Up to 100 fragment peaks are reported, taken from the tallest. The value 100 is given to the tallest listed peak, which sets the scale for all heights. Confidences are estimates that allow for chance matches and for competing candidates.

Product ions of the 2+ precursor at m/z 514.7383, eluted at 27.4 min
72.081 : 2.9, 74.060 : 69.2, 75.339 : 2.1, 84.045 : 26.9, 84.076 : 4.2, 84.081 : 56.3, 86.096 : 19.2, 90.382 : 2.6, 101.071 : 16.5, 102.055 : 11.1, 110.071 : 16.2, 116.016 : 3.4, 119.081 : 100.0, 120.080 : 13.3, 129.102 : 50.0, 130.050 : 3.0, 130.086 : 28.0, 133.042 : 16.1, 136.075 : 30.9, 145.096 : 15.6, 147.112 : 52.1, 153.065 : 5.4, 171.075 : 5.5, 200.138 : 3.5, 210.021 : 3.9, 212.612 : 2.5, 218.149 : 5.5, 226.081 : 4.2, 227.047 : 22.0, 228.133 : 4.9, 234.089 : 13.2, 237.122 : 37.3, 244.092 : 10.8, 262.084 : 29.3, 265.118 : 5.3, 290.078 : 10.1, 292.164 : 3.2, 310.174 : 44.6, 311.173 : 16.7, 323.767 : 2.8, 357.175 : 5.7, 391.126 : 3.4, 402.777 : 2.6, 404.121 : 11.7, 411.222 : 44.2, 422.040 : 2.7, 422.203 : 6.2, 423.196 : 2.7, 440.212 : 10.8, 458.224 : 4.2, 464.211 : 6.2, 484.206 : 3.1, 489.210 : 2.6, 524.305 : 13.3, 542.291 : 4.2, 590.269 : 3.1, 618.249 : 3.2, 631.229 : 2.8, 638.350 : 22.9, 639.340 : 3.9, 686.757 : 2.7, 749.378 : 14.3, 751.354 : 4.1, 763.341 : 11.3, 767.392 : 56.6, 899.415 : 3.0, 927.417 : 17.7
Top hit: TC(+57.02)ENITYK 99%
Calculated mass: 1027.4644 Da; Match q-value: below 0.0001; Precursor neutral mass: 1027.462 Da; Order not shown by the fragments: none
Fragment annotation: 74.060 (a1), 767.392 (y6), 84.081 (imm K-NH3), 147.112 (y1), 129.102 (y1-H2O), 310.174 (y2), 411.222 (y3), 237.122 (int. TY-CO), 136.075 (imm Y), 262.084 (b2), 130.086 (y1-NH3), 84.045 (imm E-H2O), 638.350 (y5), 86.096 (imm L/I), 927.417 (y7), 133.042 (imm C(cam)), 749.378 (y6-H2O), 524.305 (y4), 234.089 (a2), 404.121 (int. C(+57.02)EN), 102.055 (imm E), 244.092 (int. EN), 290.078 (int. C(+57.02)E), 464.211 (y7^2), 357.175 (int. ENI), 265.118 (int. TY), 228.133 (int. NI), 226.081 (int. EN-H2O), 458.224 (int. ENIT), 200.138 (int. NI-CO), 391.126 (b3), 618.249 (b5), 292.164 (y2-H2O)

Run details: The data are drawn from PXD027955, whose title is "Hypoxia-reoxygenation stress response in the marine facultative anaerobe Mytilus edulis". Species: Mytilus edulis. The digest was prepared with trypsin. Run on Q Exactive.